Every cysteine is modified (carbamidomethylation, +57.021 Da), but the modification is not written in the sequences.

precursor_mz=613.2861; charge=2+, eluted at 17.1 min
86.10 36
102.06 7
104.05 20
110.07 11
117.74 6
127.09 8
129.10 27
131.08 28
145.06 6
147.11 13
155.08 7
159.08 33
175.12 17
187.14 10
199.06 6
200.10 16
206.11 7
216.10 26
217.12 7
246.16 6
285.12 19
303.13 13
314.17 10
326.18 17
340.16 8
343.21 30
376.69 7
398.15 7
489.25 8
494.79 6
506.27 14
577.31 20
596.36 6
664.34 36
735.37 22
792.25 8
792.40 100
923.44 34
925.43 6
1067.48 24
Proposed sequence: SAGSMGASAYPAR
Probability correct: 99%
Could also be: none
Mods: none
Monoisotopic mass: 1224.5557 Da
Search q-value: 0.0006
Residues the ladder does not order: S1-A2
Labelled peaks:
ion	m/z
y1	175.12
y2	246.16
y3	343.21
y4	506.27
y5	577.31
y6	664.34
y7	735.37
y8	792.40
y9	923.44
y11	1067.48
b2	159.08
b3	216.10
b4	303.13
y3-NH3	326.18
y4-NH3	489.25
b4-H2O	285.12
a2	131.08
internal-GS	145.06
Imm-M	104.05

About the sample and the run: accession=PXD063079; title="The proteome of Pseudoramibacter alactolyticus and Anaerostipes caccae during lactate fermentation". The study covers Anaerostipes caccae and Pseudoramibacter alactolyticus. Experimental condition: material: cells; time: mid-exponential phase. Digestion enzyme: trypsin. Spectra were acquired by HCD fragmentation; the instrument was Q Exactive.